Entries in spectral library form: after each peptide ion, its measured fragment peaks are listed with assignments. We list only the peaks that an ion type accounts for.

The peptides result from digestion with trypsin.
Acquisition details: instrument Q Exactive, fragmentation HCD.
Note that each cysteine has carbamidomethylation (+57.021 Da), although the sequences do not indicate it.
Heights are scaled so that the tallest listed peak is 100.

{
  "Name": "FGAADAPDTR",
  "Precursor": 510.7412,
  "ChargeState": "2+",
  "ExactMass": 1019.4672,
  "peak_mz": [276.168, 559.286, 205.098, 674.312, 120.081, 873.408, 276.135, 488.249, 745.349, 816.386, 177.103, 258.109, 175.120, 319.178, 143.082, 444.185, 315.132, 347.170, 462.201, 200.104, 129.067, 187.073],
  "rel": [100, 92, 75, 72, 57, 53, 52, 49, 48, 27, 14, 10, 5, 4, 4, 4, 4, 3, 3, 3, 2, 2],
  "ann": ["y2", "y5", "b2", "y6", "F immonium", "y9", "b3", "y4", "y7", "y8", "a2", "int AAD", "y1", "a4", "int AA", "b5-18", "int GAAD", "b4", "b5", "int GAA", "int GA", "int AD"]
}
Certainty: 99%

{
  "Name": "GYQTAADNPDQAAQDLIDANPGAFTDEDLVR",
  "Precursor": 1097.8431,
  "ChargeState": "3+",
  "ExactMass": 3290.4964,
  "peak_mz": [1219.596, 610.303, 994.485, 847.413, 1333.637, 1122.558, 631.341, 1519.699, 1065.526, 175.119, 136.076, 821.350, 592.273, 502.301, 503.225, 1404.683, 746.370, 341.146, 387.272, 1232.525, 212.103, 1303.558, 521.239, 229.118, 601.294, 244.094, 432.190, 450.197, 193.097, 226.119, 349.153, 315.128, 574.256, 230.115, 589.260, 283.140, 155.081, 173.094, 213.087, 221.092],
  "rel": [100, 31, 24, 22, 20, 16, 13, 13, 12, 10, 9, 8, 8, 8, 7, 7, 7, 6, 4, 4, 4, 4, 3, 3, 3, 3, 3, 3, 3, 3, 3, 3, 3, 3, 2, 2, 2, 2, 2, 2],
  "ann": ["y11", "y11^2", "y8", "y7", "y12", "y10", "y5", "y14", "y9", "y1", "Y immonium", "b8", "b6", "y4", "b5-18", "y13", "y6", "int PDQ", "y3", "b12", "int NP", "b13", "b5", "int DL", "y11-18^2", "int DQ", "b4-18", "b4", "a2", "int PGA", "b3", "int DQA", "b6-18", "int QT", "int PGAFTD", "int ANP", "int PG", "int TA", "int PD", "b2"]
}
Certainty: 99%